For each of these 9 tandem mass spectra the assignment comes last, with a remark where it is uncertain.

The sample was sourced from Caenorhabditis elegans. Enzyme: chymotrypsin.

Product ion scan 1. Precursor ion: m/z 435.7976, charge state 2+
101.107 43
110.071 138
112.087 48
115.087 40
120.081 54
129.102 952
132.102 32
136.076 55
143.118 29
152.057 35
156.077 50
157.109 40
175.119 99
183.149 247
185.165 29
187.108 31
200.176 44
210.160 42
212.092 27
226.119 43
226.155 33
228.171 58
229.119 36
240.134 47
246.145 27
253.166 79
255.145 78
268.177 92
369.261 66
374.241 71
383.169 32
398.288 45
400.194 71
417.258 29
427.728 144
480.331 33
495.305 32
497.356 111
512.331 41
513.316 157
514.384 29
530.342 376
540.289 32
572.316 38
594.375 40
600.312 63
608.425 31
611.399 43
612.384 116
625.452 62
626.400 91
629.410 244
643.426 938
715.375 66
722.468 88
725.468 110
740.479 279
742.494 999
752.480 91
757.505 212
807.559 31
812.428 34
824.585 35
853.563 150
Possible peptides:
#1 KVIRKNL	98%
Modified residues: none | Chemical formula: C39H75N13O9 | Explained intensity: 47% | Cleavages seen: 6 of 6 | Neutral mass: 869.581 Da | Stretches of unproven order: none
Peak assignments: y1 = 132.102, y2 = 246.145, y3 = 374.241, y4 = 530.342, y5 = 643.426, y6 = 742.494, b2 = 228.171, b4 = 497.356, b5 = 625.452, y2-NH3 = 229.119, y4-H2O = 512.331, y4-NH3 = 513.316, y5-NH3 = 626.400, y6-NH3 = 725.468, b2-H2O = 210.160, b4-NH3 = 480.331, b5-NH3 = 608.425, b6-NH3 = 722.468, a1 = 101.107, a2 = 200.176, internal-VIR = 369.261, internal-IRK = 398.288, immonium R-NH3 = 112.087

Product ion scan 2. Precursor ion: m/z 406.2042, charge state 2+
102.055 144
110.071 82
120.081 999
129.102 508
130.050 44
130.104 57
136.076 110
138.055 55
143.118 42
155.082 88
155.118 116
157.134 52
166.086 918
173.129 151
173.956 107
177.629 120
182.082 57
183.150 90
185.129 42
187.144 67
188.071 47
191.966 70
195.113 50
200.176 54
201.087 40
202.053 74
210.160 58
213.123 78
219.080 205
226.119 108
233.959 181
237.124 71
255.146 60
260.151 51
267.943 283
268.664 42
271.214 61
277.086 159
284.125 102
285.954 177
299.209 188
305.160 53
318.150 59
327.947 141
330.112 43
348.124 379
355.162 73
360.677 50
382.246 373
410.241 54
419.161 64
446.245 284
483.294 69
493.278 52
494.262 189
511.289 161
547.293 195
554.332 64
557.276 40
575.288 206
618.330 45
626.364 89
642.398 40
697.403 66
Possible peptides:
#1 KVAM[+15.9949]EAF	80%
Neutral mass: 810.394 Da
Peak assignments: y1 = 166.086, y2 = 237.124, b3 = 299.209, b4 = 446.245, b5 = 575.288, b2-H2O = 210.160, b4-CH4SO = 382.246, b5-CH4SO = 511.289, b5-H2O = 557.276, a2 = 200.176, a3 = 271.214, a5 = 547.293, internal-VAM[+15.9949] = 318.150, internal-AM[+15.9949]E-H2O = 330.112, internal-AM[+15.9949]E = 348.124, internal-AM[+15.9949]EA = 419.161, immonium E = 102.055, immonium F = 120.081

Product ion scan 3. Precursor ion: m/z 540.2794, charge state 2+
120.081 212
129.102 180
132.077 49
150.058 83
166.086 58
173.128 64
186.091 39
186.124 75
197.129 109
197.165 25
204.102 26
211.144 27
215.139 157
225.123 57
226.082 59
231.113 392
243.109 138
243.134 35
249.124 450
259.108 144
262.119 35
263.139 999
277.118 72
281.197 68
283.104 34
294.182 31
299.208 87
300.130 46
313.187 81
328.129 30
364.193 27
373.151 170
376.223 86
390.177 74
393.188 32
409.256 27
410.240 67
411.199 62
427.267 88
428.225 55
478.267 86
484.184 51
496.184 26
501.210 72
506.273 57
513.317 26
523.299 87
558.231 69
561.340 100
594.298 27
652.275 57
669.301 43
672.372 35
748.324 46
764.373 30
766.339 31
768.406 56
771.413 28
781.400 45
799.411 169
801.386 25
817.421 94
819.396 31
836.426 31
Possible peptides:
#1 EFNQGKLPF	95%
Modified residues: none | Chemical formula: C51H74N12O14 | Explained intensity: 57% | Cleavages seen: 5 of 8 | Neutral mass: 1078.544 Da | Stretches of unproven order: E1-F2, N3-Q4, G5-K6
Peak assignments: y1 = 166.086, y2 = 263.139, y3 = 376.223, y5 = 561.340, b2 = 277.118, b7 = 817.421, y6-NH3 = 672.372, b2-H2O = 259.108, b3-H2O = 373.151, b4-H2O = 501.210, b5-H2O = 558.231, b7-H2O = 799.411, a2 = 249.124, internal-GK = 186.124, internal-LP = 211.144, internal-NQ = 243.109, internal-FN = 262.119, internal-GKL = 299.208, internal-NQG = 300.130, internal-FNQ = 390.177, internal-QGKL = 427.267, internal-NQGK = 428.225, immonium F = 120.081

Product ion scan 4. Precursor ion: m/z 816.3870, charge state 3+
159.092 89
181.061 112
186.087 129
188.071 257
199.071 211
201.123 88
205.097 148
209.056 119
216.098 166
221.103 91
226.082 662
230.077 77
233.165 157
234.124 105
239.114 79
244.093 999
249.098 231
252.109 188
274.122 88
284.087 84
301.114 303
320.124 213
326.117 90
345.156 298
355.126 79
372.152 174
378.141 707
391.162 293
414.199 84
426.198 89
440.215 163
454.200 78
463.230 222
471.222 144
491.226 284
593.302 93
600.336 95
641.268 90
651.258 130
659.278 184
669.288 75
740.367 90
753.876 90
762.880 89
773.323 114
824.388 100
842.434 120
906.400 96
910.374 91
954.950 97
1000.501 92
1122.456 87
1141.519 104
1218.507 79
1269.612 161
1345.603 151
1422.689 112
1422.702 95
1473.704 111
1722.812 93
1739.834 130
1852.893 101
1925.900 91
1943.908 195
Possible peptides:
#1 ENFLGQDAVKKDDITNHTTDW	99%
Modified residues: none | Chemical formula: C106H159N29O38 | Explained intensity: 39% | Cleavages seen: 9 of 20 | Neutral mass: 2446.139 Da | Stretches of unproven order: E1-N2, G5-V9, K11-T15, H17-T19
Peak assignments: y1 = 205.097, y2 = 320.124, y5 = 659.278, y6 = 773.323, y11 = 1345.603, y12 = 1473.704, y17 = 1943.908, b2 = 244.093, b3 = 391.162, y5-H2O = 641.268, b2-H2O = 226.082, b17-NH3^2 = 954.950, a2 = 216.098, internal-GQD = 301.114, internal-GQDA = 372.152, internal-LGQD = 414.199, immonium W = 159.092

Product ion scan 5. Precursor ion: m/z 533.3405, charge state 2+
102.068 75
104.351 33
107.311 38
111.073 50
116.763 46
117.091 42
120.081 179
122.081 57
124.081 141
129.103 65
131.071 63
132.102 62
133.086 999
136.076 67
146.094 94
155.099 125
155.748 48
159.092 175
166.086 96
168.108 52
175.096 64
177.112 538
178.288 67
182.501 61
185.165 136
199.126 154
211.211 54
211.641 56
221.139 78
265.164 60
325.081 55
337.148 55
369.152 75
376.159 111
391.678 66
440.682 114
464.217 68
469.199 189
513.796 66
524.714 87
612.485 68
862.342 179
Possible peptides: unidentified
Neutral mass: 1064.666 Da

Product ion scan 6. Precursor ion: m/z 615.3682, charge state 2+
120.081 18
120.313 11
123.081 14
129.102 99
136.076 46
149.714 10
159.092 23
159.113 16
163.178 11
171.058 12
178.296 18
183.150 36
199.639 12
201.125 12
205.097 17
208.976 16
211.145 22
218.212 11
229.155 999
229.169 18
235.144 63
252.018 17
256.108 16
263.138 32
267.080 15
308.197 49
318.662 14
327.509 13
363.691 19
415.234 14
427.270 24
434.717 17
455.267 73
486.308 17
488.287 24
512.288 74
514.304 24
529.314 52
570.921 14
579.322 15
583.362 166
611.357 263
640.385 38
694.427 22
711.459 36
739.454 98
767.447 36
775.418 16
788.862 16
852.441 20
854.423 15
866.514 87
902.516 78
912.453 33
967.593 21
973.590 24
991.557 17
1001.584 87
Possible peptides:
#1 YVKPPLFGVPL	65%
Neutral mass: 1228.722 Da
Peak assignments: y2 = 229.155, y9 = 967.593, b2 = 263.138, b4 = 488.287, b8 = 902.516, b9 = 1001.584, y2-H2O = 211.145, a2 = 235.144, a9 = 973.590, internal-FG = 205.097, internal-PPL = 308.197, internal-PLFG = 415.234, internal-PPLF = 455.267, internal-PPLFG = 512.288, internal-PLFGV = 514.304, internal-PPLFGV = 611.357, immonium F = 120.081, immonium Y = 136.076

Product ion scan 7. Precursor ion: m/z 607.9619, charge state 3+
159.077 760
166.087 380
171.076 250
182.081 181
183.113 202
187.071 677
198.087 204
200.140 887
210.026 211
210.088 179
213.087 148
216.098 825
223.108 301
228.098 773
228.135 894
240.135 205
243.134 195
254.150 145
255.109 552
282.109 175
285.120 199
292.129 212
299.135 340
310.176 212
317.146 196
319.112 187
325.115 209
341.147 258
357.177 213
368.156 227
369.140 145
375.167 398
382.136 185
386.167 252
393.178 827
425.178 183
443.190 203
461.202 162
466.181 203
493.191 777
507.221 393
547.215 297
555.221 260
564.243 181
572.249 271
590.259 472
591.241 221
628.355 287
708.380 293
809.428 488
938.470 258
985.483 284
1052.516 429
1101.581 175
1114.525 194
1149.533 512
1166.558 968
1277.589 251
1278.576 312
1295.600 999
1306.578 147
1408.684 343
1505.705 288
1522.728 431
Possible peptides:
#1 DAINLENNETNRQKY	99%
Modified residues: none | Chemical formula: C75H120N24O29 | Explained intensity: 34% | Cleavages seen: 11 of 14 | Neutral mass: 1820.864 Da | Stretches of unproven order: D1-A2, N11-Q13
Peak assignments: y1 = 182.081, y2 = 310.176, y5 = 708.380, y6 = 809.428, y7 = 938.470, y8 = 1052.516, y9 = 1166.558, y10 = 1295.600, y11 = 1408.684, y12 = 1522.728, b2 = 187.071, y9-NH3 = 1149.533, y10-H2O = 1277.589, y10-NH3 = 1278.576, y12-NH3 = 1505.705, a2 = 159.077, internal-NLE = 357.177

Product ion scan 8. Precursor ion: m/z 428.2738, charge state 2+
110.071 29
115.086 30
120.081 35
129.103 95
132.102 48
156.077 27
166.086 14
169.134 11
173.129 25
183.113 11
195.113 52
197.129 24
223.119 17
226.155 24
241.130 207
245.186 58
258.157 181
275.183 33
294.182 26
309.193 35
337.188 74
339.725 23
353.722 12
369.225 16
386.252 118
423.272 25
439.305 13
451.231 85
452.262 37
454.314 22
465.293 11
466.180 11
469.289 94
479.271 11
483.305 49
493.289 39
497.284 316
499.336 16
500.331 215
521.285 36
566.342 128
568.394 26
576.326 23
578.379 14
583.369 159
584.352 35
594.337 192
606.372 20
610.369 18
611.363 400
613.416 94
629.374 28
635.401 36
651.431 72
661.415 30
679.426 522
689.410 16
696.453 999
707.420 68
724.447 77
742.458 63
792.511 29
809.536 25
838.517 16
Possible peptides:
#1 TRKPQIL	85%
Modified residues: none | Chemical formula: C38H70N12O10 | Explained intensity: 49% | Cleavages seen: 5 of 6 | Neutral mass: 854.533 Da | Stretches of unproven order: T1-R2
Peak assignments: y1 = 132.102, y2 = 245.186, b2 = 258.157, b3 = 386.252, b4 = 483.305, b5 = 611.363, b6 = 724.447, b2-NH3 = 241.130, b3-NH3 = 369.225, b4-H2O = 465.293, b5-NH3 = 594.337, b6-NH3 = 707.420, b6-H2O^2 = 353.722, a5 = 583.369, a6 = 696.453

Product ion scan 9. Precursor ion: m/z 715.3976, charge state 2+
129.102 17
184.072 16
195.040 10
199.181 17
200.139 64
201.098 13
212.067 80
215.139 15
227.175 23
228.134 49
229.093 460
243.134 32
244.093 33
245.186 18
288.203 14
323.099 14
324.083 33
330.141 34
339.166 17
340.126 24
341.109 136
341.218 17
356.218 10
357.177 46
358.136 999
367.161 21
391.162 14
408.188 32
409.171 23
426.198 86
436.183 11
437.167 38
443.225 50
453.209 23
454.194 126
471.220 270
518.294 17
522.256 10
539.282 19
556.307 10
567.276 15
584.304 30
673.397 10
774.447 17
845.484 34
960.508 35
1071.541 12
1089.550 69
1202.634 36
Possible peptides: unassigned
Neutral mass: 1428.781 Da